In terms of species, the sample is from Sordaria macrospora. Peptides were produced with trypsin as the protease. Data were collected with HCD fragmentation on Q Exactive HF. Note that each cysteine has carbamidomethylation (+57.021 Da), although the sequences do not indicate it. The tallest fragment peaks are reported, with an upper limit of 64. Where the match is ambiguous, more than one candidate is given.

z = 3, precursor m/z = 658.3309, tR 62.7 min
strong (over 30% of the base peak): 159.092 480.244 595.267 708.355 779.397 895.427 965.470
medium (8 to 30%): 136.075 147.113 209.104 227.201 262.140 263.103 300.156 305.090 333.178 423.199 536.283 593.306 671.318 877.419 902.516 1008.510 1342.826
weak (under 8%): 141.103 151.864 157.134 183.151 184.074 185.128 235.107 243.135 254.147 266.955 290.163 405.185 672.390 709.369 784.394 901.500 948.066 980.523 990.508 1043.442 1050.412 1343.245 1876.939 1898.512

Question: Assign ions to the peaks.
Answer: 147.113 y1; 262.140 y2; 333.178 y3; 480.244 y4; 595.267 y5; 708.355 y6; 779.397 y7; 965.470 y8; 209.104 b2; 423.199 b4; 536.283 b5; 593.306 b6; 895.427 b10; 1008.510 b11; 290.163 b3-H2O; 405.185 b4-H2O; 877.419 b10-H2O; 990.508 b11-H2O; 980.523 a11; 157.134 int. AI-CO; 185.128 int. AI; 235.107 int. DF-CO; 263.103 int. DF; 300.156 int. AID; 159.092 imm W

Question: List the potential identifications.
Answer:
  HAVDIGTGSGLWAIDFADK, 0.99

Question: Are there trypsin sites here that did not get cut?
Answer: Count: 0.